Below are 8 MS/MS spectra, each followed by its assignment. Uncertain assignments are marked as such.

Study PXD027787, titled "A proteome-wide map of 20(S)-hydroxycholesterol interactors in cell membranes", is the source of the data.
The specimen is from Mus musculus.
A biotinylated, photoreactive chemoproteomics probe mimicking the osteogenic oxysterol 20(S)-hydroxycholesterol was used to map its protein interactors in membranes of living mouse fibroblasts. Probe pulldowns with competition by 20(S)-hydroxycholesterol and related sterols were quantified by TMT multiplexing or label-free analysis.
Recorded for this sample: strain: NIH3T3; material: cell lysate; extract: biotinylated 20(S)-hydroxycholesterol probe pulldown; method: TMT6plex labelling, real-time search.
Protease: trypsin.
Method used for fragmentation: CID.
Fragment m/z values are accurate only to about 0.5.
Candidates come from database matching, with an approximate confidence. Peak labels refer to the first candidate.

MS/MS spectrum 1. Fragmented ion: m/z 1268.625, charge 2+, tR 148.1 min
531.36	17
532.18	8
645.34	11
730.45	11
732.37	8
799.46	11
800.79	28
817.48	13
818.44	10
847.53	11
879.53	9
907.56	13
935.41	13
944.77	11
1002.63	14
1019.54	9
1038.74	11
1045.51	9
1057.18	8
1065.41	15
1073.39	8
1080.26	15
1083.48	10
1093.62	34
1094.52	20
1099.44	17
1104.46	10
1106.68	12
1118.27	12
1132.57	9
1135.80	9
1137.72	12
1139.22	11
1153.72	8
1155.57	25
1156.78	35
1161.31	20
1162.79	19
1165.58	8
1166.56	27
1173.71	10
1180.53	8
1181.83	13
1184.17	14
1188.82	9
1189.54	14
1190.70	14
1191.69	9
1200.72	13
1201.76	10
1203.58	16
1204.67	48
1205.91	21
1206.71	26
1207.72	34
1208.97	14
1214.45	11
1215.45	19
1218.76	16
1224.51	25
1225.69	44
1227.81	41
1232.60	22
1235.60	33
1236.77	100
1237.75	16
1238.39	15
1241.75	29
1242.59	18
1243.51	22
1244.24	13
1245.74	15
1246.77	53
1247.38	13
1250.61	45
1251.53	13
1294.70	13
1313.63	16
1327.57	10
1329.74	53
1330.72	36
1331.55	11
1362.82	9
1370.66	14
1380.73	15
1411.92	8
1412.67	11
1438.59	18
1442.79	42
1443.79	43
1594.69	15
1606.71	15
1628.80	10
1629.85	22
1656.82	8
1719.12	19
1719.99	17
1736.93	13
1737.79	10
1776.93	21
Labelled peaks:
730.45  y6
817.48  y7
1155.57  y11
1329.74  y13
1442.79  y14
1628.80  y15
531.36  b3
907.56  b6
1093.62  b7
1206.71  b8
1380.73  b10
799.46  y7-H2O
1225.69  y12-NH3
732.37  a5
879.53  a6
532.18  b3 M+1
1094.52  b7 M+1
1330.72  y13 M+1
1443.79  y14 M+1
Candidate: [+229.1629]-EGDTQFWLSSGPALSGSWQPR at M+1 - fair

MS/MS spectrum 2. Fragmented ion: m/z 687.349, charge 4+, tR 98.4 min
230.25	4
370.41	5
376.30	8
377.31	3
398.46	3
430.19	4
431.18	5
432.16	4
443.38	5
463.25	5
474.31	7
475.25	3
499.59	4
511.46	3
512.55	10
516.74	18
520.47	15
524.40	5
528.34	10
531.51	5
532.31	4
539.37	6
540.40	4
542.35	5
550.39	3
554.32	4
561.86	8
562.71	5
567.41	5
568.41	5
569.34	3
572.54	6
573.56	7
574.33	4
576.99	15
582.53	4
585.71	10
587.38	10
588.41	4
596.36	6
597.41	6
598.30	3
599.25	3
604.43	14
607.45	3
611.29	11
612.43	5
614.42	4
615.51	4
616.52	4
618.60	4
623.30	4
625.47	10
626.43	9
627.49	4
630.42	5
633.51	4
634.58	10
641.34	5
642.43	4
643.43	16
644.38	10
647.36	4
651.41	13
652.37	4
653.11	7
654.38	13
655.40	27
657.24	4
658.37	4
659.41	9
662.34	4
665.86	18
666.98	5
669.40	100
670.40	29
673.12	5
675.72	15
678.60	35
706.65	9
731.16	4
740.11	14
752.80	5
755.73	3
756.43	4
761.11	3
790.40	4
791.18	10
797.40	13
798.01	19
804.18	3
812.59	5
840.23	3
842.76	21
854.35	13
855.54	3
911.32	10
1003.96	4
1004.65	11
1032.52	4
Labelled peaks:
614.42  y5
756.43  y7
512.55  y10++
675.72  y13++
740.11  y14++
797.40  y15++
854.35  y16++
911.32  y17++
474.31  b2
611.29  b3
520.47  b7++
576.99  b8++
634.58  b9++
612.43  b3 M+1
Candidate: [+229.1629]-EDHQGENLDENLVPVAAAEGRPR at M+1 - firm
Intensity explained: 17%
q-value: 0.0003
Residues the ladder does not order: E1-D2, Q4-E6, N11-V13, P14-A16, E19-R23

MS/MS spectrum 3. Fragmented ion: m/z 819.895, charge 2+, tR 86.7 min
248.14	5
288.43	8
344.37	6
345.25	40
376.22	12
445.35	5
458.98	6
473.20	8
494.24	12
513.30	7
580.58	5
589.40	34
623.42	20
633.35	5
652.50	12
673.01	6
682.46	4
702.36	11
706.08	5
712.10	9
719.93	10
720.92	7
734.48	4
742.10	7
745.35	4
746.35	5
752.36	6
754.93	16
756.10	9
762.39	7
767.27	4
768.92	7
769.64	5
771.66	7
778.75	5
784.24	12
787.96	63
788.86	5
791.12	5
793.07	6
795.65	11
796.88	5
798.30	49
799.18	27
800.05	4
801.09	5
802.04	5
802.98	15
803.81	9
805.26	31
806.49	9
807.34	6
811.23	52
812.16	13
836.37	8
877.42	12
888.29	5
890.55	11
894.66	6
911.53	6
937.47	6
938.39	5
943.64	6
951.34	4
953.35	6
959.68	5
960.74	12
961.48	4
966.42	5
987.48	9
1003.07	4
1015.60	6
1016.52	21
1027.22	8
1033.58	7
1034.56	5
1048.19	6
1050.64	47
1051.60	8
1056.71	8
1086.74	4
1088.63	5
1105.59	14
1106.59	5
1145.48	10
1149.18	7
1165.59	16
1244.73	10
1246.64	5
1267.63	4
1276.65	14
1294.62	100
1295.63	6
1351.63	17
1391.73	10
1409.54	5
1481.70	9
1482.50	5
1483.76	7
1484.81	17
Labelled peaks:
494.24  y4
623.42  y5
752.36  y6
937.47  y8
1050.64  y9
1165.59  y10
1294.62  y11
345.25  b1
589.40  b3
702.36  b4
1016.52  b7
1145.48  b8
1244.73  b9
734.48  y6-H2O
1033.58  y9-NH3
1276.65  y11-H2O
798.30  b5-H2O
811.23  parent-H2O++
799.18  b5-H2O M+1
1034.56  y9-NH3 M+1
1051.60  y9 M+1
1295.63  y11 M+1
Candidate: [+229.1629]-N[+0.9840]EDLNAEEVYGR - firm
Intensity explained: 44%
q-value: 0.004
Residues the ladder does not order: N5-A6, Y10-R12

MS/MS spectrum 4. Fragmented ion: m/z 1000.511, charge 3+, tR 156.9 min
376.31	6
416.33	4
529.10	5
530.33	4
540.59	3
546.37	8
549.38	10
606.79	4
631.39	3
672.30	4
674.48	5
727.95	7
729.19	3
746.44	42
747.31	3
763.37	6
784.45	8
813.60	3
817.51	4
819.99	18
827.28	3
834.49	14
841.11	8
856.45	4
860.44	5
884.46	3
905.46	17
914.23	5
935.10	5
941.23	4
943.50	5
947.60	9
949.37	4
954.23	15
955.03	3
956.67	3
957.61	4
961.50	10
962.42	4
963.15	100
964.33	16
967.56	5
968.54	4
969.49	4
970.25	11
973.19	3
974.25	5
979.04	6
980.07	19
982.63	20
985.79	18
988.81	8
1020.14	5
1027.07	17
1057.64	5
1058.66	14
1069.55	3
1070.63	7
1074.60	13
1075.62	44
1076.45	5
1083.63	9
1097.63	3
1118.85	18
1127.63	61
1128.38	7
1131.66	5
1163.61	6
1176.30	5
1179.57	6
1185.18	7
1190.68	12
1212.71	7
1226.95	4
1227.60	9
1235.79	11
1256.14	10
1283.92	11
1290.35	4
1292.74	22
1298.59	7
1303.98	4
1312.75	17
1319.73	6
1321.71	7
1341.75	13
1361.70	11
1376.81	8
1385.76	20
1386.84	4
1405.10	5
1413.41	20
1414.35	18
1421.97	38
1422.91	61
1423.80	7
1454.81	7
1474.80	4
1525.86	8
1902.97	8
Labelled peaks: none
Candidate: unassigned

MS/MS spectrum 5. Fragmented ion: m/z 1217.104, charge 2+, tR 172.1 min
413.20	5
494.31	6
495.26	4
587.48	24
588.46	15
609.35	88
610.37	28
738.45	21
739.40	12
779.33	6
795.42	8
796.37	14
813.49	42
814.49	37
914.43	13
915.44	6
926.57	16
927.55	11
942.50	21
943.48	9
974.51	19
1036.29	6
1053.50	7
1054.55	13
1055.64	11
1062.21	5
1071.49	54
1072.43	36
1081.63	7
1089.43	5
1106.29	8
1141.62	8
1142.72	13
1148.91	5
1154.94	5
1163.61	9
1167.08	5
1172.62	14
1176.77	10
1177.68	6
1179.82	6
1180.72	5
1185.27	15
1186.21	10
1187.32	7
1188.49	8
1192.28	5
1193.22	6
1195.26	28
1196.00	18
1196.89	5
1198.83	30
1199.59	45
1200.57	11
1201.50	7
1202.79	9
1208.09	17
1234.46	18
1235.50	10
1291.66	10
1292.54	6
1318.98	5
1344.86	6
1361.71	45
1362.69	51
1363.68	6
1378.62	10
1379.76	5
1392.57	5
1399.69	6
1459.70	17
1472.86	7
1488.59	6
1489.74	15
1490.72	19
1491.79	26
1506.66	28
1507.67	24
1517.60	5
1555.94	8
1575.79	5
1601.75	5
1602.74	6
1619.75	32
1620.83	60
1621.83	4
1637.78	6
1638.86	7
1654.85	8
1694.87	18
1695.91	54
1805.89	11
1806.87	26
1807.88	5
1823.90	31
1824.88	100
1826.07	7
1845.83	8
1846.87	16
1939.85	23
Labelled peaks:
587.48  y4
813.49  y6
926.57  y7
1054.55  y8
1141.62  y9
1198.83  y10
1361.71  y11
1490.72  y12
1637.78  y13
1694.87  y14
1823.90  y15
494.31  b2
609.35  b3
738.45  b4
795.42  b5
942.50  b6
1071.49  b7
1234.46  b8
1291.66  b9
1378.62  b10
1506.66  b11
1619.75  b12
1845.83  b14
796.37  y6-NH3
1472.86  y12-H2O
1620.83  y13-NH3
1805.89  y15-H2O
1806.87  y15-NH3
1053.50  b7-H2O
1488.59  b11-H2O
1489.74  b11-NH3
1601.75  b12-H2O
1602.74  b12-NH3
914.43  a6
610.37  b3 M+1
739.40  b4 M+1
927.55  y7 M+1
943.48  b6 M+1
1055.64  y8 M+1
1072.43  b7 M+1
1235.50  b8 M+1
1292.54  b9 M+1
1379.76  b10 M+1
1507.67  b11 M+1
1621.83  y13-NH3 M+1
1638.86  y13 M+1
1807.88  y15-NH3 M+1
Candidate: [+229.1629]-TYDEGFEYGSQLPEWLLR at M+1 - firm
Intensity explained: 55%
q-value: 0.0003
Residues the ladder does not order: T1-Y2, P13-E14, W15-R18

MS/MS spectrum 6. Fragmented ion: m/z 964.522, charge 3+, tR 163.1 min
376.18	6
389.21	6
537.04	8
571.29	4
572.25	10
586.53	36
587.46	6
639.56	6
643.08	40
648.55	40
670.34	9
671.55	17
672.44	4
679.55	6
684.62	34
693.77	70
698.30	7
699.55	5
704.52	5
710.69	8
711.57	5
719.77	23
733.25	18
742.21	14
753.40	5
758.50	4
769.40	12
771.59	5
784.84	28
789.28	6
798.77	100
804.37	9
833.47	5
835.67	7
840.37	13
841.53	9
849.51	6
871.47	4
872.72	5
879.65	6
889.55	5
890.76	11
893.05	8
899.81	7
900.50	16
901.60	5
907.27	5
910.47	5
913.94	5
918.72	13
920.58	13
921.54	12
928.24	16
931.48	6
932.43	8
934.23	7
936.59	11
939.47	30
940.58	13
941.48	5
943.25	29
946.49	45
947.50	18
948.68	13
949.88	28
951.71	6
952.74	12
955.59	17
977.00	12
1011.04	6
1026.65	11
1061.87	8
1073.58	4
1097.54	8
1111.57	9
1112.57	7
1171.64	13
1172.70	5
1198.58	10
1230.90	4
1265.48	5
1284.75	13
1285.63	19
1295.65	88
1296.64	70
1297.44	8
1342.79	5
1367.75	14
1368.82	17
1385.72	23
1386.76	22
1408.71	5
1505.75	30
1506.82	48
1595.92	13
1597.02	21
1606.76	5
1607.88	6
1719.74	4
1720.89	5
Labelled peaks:
698.30  y5
769.40  y6
840.37  y7
939.47  y8
1111.57  y10
1198.58  y11
1295.65  y12
648.55  y12++
1408.71  y13
1505.75  y14
753.40  y14++
1606.76  y15
804.37  y15++
1719.74  y16
1171.64  b8
586.53  b8++
1284.75  b9
643.08  b9++
1385.72  b10
693.77  b10++
742.21  b11++
1595.92  b12
798.77  b12++
890.76  b14++
977.00  b16++
1061.87  b18++
1285.63  b22++
1367.75  b10-H2O
1368.82  b10-NH3
931.48  a6
841.53  y7 M+1
940.58  y8 M+1
1112.57  y10 M+1
1172.70  b8 M+1
1296.64  y12 M+1
1386.76  b10 M+1
1720.89  y16 M+1
Candidate: [+229.1629]-DSLREELVITPLPSGDVAATFQFR at M+1 - firm
Intensity explained: 54%
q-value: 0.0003
Residues the ladder does not order: D1-V8, G15-D16, T20-Q22, F23-R24

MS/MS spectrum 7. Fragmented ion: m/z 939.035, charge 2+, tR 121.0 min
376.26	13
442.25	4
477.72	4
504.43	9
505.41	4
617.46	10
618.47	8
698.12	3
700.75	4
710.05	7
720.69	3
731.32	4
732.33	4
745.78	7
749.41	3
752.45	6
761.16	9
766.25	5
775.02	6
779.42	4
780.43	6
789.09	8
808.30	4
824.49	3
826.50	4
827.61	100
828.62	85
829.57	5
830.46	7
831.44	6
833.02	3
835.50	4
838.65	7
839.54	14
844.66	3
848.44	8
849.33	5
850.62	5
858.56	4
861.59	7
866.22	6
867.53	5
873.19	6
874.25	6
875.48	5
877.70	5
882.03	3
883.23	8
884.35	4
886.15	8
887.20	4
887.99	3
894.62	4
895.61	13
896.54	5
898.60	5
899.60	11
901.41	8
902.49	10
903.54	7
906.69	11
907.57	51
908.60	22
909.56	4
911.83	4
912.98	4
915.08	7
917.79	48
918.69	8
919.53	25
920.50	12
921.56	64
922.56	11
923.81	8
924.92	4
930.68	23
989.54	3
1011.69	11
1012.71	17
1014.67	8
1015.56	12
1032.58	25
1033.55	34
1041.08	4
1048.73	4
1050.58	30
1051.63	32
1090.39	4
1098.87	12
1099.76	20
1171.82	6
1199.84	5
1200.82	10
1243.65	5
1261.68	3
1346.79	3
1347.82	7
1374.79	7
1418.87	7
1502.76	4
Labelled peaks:
376.26  y1
504.43  y2
617.46  y3
827.61  y5
1011.69  y7
1098.87  y8
1199.84  y9
1346.79  y10
779.42  b8
1050.58  b11
442.25  b5-H2O
848.44  b9-H2O
919.53  b10-H2O
1032.58  b11-H2O
505.41  y2 M+1
849.33  b9-H2O M+1
920.50  b10-H2O M+1
Candidate: TVTSAAM[+15.9949]TSALPIIQK[+229.1629] - firm
Intensity explained: 25%
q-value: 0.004
Residues the ladder does not order: T1-A6, A10-L11, P12-I13

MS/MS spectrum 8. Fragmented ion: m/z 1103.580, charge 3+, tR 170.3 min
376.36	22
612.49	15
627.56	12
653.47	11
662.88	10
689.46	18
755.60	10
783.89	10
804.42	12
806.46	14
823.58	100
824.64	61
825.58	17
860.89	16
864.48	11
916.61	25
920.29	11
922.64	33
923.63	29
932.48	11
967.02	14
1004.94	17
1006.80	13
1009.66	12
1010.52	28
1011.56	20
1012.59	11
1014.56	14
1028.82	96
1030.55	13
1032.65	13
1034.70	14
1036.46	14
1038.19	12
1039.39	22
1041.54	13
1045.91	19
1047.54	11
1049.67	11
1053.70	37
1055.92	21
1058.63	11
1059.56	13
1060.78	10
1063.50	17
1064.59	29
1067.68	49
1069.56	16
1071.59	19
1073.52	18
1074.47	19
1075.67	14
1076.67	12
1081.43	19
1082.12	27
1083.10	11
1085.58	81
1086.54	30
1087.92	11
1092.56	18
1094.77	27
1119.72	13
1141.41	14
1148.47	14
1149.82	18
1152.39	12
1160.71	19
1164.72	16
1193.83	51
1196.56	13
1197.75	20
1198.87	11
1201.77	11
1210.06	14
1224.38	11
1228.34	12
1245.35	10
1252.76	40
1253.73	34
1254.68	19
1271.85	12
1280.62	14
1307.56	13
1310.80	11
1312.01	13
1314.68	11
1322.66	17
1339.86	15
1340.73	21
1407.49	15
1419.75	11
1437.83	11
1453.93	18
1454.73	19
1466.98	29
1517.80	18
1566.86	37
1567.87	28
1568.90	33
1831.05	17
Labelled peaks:
376.36  y1
612.49  y3
823.58  y5
922.64  y6
1053.70  y7
1252.76  y9
653.47  b3
1010.52  b7
1340.73  b10
1453.93  b11
1566.86  b12
783.89  b12++
1164.72  y8-NH3
1322.66  b10-H2O
824.64  y5 M+1
1011.56  b7 M+1
1454.73  b11 M+1
1567.87  b12 M+1
Candidate: [+229.1629]-FYIQGGDWGSLIC[+57.0215]TNIAQMVPNHVK[+229.1629] at M+2 - firm
Intensity explained: 26%
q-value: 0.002
Residues the ladder does not order: F1-I3, Q4-D7, W8-S10, C13-I16, A17-Q18, P21-N22, H23-V24